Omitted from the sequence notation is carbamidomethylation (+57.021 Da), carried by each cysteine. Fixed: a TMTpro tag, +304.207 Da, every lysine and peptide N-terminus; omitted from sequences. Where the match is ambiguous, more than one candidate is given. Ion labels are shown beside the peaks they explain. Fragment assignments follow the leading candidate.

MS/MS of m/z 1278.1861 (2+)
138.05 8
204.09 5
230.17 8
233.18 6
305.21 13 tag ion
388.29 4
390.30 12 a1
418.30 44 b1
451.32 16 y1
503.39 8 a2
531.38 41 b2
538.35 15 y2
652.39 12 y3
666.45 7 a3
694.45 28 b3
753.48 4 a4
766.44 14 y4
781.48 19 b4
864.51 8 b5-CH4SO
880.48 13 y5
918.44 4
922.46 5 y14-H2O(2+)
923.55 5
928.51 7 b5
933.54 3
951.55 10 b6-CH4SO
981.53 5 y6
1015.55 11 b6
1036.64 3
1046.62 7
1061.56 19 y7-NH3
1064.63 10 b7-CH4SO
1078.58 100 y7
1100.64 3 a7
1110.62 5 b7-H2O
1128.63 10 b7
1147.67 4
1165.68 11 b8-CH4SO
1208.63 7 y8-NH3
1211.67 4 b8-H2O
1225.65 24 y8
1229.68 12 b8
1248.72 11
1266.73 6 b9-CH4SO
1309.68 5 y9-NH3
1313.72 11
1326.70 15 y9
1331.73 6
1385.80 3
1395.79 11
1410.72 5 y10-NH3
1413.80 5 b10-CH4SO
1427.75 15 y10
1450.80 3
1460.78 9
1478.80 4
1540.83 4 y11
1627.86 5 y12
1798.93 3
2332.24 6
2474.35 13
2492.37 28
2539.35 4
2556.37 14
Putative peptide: LIYSM[+15.9949]SLTTFPTNNNSK, very high
Formula: C101[13C]14H185N23[15N]4O35S
Precursor mass error: -0.9 ppm
Explained intensity: 75%
Cleavages seen: 16 of 16
Precursor neutral mass: 2554.358 Da
Order not fixed by the main ion series: none

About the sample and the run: Organism of origin: Rattus norvegicus. Digestion enzyme: trypsin. Acquired on Q Exactive HF.